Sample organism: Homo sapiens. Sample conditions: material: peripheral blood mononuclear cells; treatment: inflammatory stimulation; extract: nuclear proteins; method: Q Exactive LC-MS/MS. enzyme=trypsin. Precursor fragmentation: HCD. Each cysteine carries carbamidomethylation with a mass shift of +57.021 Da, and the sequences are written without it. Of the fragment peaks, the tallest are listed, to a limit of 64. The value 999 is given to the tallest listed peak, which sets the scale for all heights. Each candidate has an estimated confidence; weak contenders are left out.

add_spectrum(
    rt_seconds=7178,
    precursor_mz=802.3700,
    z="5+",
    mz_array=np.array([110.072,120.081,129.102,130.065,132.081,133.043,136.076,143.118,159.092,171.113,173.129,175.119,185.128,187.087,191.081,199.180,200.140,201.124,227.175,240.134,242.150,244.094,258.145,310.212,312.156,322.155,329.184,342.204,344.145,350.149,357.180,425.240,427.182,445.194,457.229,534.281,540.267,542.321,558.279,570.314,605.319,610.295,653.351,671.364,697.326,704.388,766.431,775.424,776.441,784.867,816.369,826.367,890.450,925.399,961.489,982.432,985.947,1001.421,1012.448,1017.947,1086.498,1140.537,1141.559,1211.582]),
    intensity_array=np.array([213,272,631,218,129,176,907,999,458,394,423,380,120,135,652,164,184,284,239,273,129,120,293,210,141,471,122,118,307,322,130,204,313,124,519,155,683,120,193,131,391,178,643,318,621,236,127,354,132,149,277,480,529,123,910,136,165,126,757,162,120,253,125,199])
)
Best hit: YWCNDGKTPGAVN(deam)ACHLSCSALLQDNIADAVACAKR
Estimated confidence: very low
Runners-up: YWCN(deam)DGKTPGAVNACHLSCSALLQDNIADAVACAKR (very low); YWCNDGKTPGAVNACHLSCSALLQDN(deam)IADAVACAKR (very low); YWCNDGKTPGAVNACHLSCSALLQ(deam)DNIADAVACAKR (very low)
Ion assignments for the first candidate: 110.072: imm(H); 133.043: imm(C(cam)); 136.076: imm(Y); 159.092: imm(W); 175.119: y1; 242.150: internal AVA; 322.155: a2; 350.149: b2; 534.281: y4; 605.319: y5; 704.388: y6; 775.424: y7; 890.450: y8; 961.489: y9